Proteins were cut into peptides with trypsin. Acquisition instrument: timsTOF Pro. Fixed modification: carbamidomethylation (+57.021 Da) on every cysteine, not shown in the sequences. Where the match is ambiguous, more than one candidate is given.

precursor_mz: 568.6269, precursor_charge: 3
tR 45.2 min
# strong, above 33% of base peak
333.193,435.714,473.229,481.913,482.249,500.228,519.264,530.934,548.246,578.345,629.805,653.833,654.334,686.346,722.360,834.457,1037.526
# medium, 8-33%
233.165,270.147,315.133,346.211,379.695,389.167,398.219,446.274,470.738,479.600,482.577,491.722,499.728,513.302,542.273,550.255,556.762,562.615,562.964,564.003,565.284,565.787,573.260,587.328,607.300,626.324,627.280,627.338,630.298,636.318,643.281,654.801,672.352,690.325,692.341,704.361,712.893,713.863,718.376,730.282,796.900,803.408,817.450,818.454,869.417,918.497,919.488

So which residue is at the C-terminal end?
Lysine, K.

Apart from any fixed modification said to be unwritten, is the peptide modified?
Negative.

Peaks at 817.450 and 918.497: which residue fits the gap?
For a gap of 101.047, the match is threonine (T), with residue mass 101.048.

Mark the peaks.
a2 (233.17); y2 (333.19); internal-HGHG (389.17); b3 (398.22); y3 (446.27); internal-TLEE (473.23); y12^3 (481.91); y12^3 M+1 (482.25); y13^3 (530.93); b10^2 (565.28); b10^2 M+1 (565.79); b11^2 (629.81); y11^2 (653.83); y11^2 M+1 (654.33); b12^2 (686.35); y5 (704.36); y12^2 (722.36); y6 (817.45); y6 M+1 (818.45); b8-H2O (869.42); y7 (918.50)

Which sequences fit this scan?
LFHGHGHTLEEIWK
Confidence: firm